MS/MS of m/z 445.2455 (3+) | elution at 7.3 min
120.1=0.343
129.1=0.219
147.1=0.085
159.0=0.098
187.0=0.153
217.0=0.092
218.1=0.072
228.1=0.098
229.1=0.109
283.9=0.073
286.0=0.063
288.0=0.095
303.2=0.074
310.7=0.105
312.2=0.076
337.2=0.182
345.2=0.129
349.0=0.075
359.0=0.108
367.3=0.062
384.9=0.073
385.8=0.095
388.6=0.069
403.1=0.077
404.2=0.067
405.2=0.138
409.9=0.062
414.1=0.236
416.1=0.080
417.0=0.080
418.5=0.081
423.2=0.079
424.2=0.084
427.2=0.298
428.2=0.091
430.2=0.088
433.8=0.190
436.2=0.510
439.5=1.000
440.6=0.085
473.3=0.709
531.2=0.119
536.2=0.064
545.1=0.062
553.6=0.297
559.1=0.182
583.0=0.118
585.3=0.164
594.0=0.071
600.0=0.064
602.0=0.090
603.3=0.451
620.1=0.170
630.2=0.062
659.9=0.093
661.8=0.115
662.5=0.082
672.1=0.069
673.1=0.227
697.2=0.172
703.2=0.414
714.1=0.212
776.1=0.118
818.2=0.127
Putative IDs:
1. KVEENNFGIRK - almost certain
PTMs: none; Calculated mass: 1332.7150 Da; Error: -0.2 ppm; Matched intensity: 39%; Cleavages seen: 8 of 10; Observed mass: 1332.715 Da; Stretches of unproven order: E3-N5
Interpreted peaks: 439.5 = p-H2O+++, 473.3 = y4, 603.3 = y10++, 120.1 = F immonium, 553.6 = y9++, 714.1 = b6, 620.1 = y5, 585.3 = b10-H2O++, 310.7 = y5++, 228.1 = b2, 147.1 = y1, 416.1 = y3, 303.2 = y2, 600.0 = b5, 286.0 = y2-NH3

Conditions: Enzyme: trypsin. Setup: Orbitrap Fusion Lumos, HCD. Fragment tolerance: 0.5 m/z.